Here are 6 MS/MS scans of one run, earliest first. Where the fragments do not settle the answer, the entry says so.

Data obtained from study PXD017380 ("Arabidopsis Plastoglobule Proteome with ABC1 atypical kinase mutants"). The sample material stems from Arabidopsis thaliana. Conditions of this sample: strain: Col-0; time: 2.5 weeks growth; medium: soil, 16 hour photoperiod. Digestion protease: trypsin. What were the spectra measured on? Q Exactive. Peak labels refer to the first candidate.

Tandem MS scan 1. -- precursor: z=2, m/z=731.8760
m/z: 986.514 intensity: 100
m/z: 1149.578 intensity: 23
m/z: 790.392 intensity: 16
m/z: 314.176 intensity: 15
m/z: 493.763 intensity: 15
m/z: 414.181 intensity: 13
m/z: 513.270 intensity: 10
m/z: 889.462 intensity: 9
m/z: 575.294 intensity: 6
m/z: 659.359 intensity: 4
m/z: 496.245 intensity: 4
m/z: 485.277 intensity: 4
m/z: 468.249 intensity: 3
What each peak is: y5 = 659.359, y6 +M = 790.392, y7 +V = 889.462, y8 +P = 986.514, y8(2+) = 493.763, y9 +Y = 1149.578, y9(2+) = 575.294, b3 +AEI = 314.176
Plausible peptides:
1) AEIYPVMQNEIR, 90%
Mods: none | Calculated monoisotopic mass: 1461.7286 Da

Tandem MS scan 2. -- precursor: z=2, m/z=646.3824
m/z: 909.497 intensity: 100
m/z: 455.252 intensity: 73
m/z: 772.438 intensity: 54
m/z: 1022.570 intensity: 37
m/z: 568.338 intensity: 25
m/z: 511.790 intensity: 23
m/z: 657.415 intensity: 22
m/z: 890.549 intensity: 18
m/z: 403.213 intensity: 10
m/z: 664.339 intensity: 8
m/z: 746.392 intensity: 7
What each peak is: y6 = 657.415, y7 +D = 772.438, y8 +H = 909.497, y8(2+) = 455.252, y9(2+) +I = 511.790, y10(2+) +L = 568.338, b7-NH3 = 746.392
Plausible peptides:
1) GVLIHDQGIALR, 90%
Mods: none | Calculated monoisotopic mass: 1290.7408 Da

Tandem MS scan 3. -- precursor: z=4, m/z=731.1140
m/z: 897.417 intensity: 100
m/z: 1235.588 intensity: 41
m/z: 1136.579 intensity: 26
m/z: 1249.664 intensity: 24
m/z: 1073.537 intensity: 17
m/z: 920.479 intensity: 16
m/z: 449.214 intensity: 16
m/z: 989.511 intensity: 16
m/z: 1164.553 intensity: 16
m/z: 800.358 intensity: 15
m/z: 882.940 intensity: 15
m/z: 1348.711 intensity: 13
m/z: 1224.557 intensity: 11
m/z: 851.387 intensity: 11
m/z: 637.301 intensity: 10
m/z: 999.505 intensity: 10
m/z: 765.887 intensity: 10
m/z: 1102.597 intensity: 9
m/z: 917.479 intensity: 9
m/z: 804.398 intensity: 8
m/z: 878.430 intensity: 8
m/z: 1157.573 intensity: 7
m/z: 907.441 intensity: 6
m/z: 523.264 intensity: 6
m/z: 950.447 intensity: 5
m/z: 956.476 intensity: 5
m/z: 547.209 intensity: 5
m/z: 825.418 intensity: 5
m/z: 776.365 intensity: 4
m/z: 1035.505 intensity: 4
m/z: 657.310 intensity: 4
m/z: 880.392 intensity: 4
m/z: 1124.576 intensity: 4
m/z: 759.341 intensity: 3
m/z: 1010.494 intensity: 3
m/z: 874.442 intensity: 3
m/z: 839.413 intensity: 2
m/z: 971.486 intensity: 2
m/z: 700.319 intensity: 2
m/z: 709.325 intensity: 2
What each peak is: y5 = 523.264, y6 +N = 637.301, y7 +Y = 800.358, y8 +P = 897.417, y8(2+) = 449.214, y9 +L = 1010.494, y10 +F = 1157.573, y16(2+) = 907.441, y17(2+) +K = 971.486, y19(2+) +FG = 1073.537, b8 = 776.365, b16(2+) = 825.418, b17(2+) +D = 882.940, b18(2+) +F = 956.476, y8-NH3 = 880.392, b8-NH3 = 759.341, b15-H2O(2+) = 765.887
Plausible peptides:
1) AYGEAANVFGKPKTNTDFLPYNGDGFK, 90%
Mods: none | Calculated monoisotopic mass: 2920.4032 Da

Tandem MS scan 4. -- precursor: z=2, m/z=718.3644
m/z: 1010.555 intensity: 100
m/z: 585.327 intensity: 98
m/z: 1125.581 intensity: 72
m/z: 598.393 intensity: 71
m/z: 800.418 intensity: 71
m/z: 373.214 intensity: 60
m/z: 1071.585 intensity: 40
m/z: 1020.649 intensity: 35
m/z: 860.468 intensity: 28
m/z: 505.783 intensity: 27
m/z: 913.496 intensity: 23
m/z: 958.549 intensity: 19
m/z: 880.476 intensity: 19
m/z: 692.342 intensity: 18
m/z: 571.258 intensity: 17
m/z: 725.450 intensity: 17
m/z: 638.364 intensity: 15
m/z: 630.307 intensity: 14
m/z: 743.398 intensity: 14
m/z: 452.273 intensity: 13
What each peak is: y3 +PEK = 373.214, y6 +AAD = 630.307, y7 +L = 743.398, y8 +G = 800.418, y9 +L = 913.496, y10 +P = 1010.555, y10(2+) = 505.783, y11 +D = 1125.581
Plausible peptides:
1) YFDPLGLAADPEK, 99%
Mods: none | Calculated monoisotopic mass: 1434.7031 Da

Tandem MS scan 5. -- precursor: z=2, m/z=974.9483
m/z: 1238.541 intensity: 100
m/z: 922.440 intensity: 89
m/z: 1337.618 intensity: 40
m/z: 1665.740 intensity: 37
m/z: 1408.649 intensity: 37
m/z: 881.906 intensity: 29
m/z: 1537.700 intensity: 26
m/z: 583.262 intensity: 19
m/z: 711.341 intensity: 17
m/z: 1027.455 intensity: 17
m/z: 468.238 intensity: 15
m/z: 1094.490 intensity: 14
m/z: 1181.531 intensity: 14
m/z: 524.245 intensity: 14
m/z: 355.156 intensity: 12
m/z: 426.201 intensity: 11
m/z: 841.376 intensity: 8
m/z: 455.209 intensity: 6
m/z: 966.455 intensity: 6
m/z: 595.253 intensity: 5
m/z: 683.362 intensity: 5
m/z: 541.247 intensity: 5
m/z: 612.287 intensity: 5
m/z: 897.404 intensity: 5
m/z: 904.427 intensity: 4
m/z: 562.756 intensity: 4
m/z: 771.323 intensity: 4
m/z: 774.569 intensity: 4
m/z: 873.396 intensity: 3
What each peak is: none
Plausible peptides: not identified

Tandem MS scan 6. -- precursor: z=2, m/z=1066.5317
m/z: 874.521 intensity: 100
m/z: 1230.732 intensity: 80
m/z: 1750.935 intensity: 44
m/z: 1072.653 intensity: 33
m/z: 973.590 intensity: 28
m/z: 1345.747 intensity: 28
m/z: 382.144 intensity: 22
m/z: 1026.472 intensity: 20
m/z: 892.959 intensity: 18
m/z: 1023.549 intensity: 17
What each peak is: y8 = 874.521, y9 +V = 973.590, y10 +V = 1072.653, y12 +GT = 1230.732, y13 +D = 1345.747, y16 +FEE = 1750.935, b3 +M(ox)SF = 382.144
Plausible peptides:
1) M(ox)SFFEEDGTVVPVTVVGFR, 90%
Mods: oxidation on M1 | Calculated monoisotopic mass: 2131.0296 Da